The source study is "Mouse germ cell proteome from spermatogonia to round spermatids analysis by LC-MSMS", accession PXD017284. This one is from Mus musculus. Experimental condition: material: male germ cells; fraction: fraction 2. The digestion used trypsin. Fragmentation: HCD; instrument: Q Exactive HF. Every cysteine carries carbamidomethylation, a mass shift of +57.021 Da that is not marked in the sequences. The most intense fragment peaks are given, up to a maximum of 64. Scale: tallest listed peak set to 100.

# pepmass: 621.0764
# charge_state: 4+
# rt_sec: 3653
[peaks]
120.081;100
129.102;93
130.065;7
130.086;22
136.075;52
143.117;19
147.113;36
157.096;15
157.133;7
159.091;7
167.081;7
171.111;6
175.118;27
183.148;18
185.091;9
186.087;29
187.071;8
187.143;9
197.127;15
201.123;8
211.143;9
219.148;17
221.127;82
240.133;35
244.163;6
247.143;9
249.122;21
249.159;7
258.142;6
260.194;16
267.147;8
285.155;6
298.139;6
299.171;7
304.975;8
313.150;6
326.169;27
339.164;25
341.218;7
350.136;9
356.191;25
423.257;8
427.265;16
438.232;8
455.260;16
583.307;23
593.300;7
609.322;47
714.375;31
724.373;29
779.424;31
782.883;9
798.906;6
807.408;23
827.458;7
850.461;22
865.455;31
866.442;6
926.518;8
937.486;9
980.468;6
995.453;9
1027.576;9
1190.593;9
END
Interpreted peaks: 129.102 [y1-H2O], 130.086 [y1-NH3], 136.075 [Imm-Y], 147.113 [y1], 240.133 [b2-H2O], 258.142 [b2], 260.194 [y2], 299.171 [int AGLG], 313.150 [int PSQ], 326.169 [int PLD], 423.257 [y3], 583.307 [b5], 609.322 [y5], 724.373 [b13(2+)], 779.424 [y7], 807.408 [b15-H2O(2+)], 850.461 [y8], 937.486 [y9]
Hits:
#1 KEPLDPSQRPLGEPSAGLGEYLK - 90%
Mass error: -5.9 ppm | Explained intensity: 41% | Bond coverage: 10 of 22 | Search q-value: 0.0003 | Order taken from the database: K1-E2, P3-D5, P6-E13, G17-L18, G19-E20